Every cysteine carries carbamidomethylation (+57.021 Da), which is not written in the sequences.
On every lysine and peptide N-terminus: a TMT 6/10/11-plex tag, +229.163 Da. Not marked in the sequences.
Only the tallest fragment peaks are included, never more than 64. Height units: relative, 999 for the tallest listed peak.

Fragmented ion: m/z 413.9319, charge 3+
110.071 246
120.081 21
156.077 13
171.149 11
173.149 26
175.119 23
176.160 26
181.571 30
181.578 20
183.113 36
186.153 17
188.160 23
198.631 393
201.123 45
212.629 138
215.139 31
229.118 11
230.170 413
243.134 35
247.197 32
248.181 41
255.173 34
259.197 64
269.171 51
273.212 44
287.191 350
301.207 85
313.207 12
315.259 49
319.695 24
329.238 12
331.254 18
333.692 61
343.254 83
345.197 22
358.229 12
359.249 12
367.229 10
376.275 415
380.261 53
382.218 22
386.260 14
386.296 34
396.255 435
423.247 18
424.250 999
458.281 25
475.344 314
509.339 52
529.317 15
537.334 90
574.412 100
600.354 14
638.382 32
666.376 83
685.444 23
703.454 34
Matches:
1. GHLEVVK (75%)
2. GHIEVVK (25%)
Neutral mass: 1238.774 Da
Assigned peaks (first sequence):
| m/z | ion |
|---|---|
| 110.071 | immonium H |
| 201.123 | internal EV-CO |
| 212.629 | b2^2 |
| 215.139 | internal LE-CO |
| 229.118 | internal EV |
| 230.170 | intact tag |
| 243.134 | internal LE |
| 259.197 | a1 |
| 269.171 | b3^2 |
| 287.191 | b1 |
| 333.692 | b4^2 |
| 359.249 | y1-NH3 |
| 376.275 | y1 |
| 396.255 | a2 |
| 424.250 | b2 |
| 475.344 | y2 |
| 509.339 | a3 |
| 537.334 | b3 |
| 574.412 | y3 |
| 638.382 | a4 |
| 666.376 | b4 |
| 685.444 | y4-H2O |
| 703.454 | y4 |

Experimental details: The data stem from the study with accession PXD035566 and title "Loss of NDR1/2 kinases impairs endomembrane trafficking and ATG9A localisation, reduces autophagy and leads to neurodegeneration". Source species: Mus musculus. Peptides were produced with trypsin as the protease. The spectra come from Orbitrap Eclipse, and fragmentation was by HCD.